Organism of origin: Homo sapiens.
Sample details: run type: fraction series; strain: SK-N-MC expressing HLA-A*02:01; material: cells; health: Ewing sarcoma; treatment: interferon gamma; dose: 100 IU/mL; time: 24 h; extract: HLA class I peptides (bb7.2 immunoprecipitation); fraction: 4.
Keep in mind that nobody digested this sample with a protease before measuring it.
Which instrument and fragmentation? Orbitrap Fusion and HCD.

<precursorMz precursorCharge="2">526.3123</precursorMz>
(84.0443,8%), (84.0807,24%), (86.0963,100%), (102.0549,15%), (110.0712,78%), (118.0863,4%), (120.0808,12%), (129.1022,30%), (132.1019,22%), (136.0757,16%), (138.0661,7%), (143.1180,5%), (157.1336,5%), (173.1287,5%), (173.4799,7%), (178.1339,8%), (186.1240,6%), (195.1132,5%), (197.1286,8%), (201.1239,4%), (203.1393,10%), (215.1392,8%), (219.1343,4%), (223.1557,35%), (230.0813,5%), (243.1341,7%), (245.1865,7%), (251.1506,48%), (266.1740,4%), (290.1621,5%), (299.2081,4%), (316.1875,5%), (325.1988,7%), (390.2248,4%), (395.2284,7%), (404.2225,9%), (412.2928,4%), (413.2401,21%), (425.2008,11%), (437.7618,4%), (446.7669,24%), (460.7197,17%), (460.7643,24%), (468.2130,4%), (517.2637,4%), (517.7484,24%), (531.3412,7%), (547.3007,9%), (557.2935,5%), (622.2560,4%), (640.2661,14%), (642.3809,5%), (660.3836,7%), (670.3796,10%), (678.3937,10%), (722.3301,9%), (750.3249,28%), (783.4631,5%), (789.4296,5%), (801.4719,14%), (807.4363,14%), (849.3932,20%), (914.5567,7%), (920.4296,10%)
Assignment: HLGKIEELL 99%
Theoretical neutral mass: 1050.6073 Da | Mass error: +2.6 ppm | Matched intensity: 56% | Protein match: Probable ATP-dependent RNA helicase DDX56 (DDX56, Q9NY93)
Labelled peaks: 84.0443: immonium E-H2O, 84.0807: immonium K-NH3, 86.0963: immonium L/I, 102.0549: immonium E, 110.0712: immonium H, 132.1019: y1, 186.1240: internal GK, 215.1392: internal IE-CO, 223.1557: a2, 243.1341: internal IE, 245.1865: y2, 251.1506: b2, 266.1740: b5-H2O++, 290.1621: b3-H2O, 299.2081: internal LGK, 404.2225: b7++, 412.2928: internal LGKI, 460.7643: b8++, 531.3412: b5-H2O, 660.3836: b6-H2O, 678.3937: b6, 783.4631: y7-H2O, 789.4296: b7-H2O, 801.4719: y7, 807.4363: b7, 914.5567: y8